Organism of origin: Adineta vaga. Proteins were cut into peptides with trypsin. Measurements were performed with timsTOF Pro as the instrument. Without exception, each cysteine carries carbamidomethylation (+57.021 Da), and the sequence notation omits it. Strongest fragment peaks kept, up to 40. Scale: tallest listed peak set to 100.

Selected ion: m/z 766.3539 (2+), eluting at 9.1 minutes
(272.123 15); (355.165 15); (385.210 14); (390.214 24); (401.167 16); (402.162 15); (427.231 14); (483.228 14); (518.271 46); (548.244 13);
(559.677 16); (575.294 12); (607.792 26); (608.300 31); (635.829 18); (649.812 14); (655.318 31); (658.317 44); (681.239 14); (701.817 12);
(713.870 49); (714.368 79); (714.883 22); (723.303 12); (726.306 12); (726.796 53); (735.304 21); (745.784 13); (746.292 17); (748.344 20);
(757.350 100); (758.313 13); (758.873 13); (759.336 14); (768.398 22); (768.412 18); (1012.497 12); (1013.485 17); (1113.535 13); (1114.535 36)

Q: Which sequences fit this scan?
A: ESTTTDELHQQSR 0.99

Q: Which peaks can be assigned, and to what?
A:
mz,ion
390.21,y3 +QSR
518.27,y4 +Q
655.32,y5 +H
768.41,y6 +L
1012.50,y8 +DE
1113.54,y9 +T
607.79,y10^2+ +T
658.32,y11^2+ +T
649.81,y11-NH3^2+
401.17,b4-H2O
746.29,b7-H2O
757.35,precursor-H2O^2+

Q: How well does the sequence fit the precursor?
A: theoretical_mz=766.3528; error=+1.4 ppm.

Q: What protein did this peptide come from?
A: High-affinity choline transporter 1 (XAT740_LOCUS32247, A0A815IFX4, Adineta ricciae), residues 558 to 570; the same sequence is also encoded elsewhere (other genes: 2).